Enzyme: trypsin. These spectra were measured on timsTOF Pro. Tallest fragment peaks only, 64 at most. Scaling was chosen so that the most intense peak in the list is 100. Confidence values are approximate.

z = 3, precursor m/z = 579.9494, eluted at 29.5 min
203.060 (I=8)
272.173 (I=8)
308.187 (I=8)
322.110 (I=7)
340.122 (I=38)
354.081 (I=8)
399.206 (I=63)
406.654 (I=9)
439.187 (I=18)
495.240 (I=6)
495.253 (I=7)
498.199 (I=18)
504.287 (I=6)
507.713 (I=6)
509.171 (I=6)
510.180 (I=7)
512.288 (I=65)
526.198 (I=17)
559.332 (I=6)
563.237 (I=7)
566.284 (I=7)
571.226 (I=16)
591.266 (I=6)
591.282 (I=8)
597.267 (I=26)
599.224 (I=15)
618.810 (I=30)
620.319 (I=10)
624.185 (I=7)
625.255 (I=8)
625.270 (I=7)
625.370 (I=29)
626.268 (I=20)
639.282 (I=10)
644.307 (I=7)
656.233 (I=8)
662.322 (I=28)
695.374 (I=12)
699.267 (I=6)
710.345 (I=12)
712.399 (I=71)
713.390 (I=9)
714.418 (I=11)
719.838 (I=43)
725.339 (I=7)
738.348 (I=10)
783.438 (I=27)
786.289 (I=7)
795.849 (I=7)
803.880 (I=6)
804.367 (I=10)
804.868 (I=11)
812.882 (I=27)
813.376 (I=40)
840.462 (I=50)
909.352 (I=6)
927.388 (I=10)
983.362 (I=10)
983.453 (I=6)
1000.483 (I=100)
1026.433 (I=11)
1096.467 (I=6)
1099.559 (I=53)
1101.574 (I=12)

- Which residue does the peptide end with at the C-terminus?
  R (arginine).

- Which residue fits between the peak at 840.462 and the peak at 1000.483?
  Gap of 160.021 observed, consistent with residue mass 160.031 for cysteine (C) with carbamidomethylation.

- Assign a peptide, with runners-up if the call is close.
  1) LWDSHVC[Carbamidomethyl]GASLLSHR, 0.99

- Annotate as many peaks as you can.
  272.173 a2, 322.110 DSH-H2O internal, 340.122 DSH internal, 399.206 y3, 439.187 DSHV internal, 512.288 y4, 526.198 WDSH internal, 618.810 y11++, 625.370 y5, 639.282 b5, 662.322 y12++, 695.374 y6-NH3, 712.399 y6, 719.838 y13++, 738.348 b6, 783.438 y7, 804.367 y14-NH3++, 804.868 y14-NH3++ isotope, 812.882 y14++, 813.376 y14++ isotope, 840.462 y8, 983.453 y9-NH3, 1000.483 y9, 1026.433 b9, 1099.559 y10